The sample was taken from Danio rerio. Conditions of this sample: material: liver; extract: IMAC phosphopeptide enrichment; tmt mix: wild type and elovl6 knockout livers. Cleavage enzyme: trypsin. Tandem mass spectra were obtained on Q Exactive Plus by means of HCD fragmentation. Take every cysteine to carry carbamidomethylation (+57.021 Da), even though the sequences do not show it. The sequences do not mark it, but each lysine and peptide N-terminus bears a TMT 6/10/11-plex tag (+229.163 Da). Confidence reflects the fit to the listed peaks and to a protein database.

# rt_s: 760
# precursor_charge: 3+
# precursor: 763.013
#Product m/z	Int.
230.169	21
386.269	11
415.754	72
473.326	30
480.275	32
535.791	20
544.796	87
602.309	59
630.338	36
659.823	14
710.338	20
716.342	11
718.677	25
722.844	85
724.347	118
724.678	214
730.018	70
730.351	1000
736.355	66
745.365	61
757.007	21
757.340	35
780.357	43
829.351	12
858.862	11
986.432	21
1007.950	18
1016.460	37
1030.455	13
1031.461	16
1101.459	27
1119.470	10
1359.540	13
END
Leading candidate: REDDGS[+79.9663]DDEEGGSRPK 0.99
Modifications: phosphorylation on S6
Bonds covered: 9 of 15
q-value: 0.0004
Neutral mass: 2286.017 Da
Order not shown by the fragments: E2-D3, G5-S6, G11-R14, P15-K16
Annotation: cleaved tag 230.17, b1 386.27, y6++ 415.75, y2 473.33, y7++ 480.28, y8-H2O++ 535.79, y8++ 544.80, y9++ 602.31, b3 630.34, y10++ 659.82, y12-H3PO4++ 722.84, p-H3PO4+++ 730.35, b4 745.37, p-H2O+++ 757.01, p-NH3+++ 757.34, y13-H3PO4++ 780.36, y13++ 829.35, b14-H3PO4++ 858.86, b7-H3PO4 986.43, b8-H3PO4 1101.46, b10-H3PO4 1359.54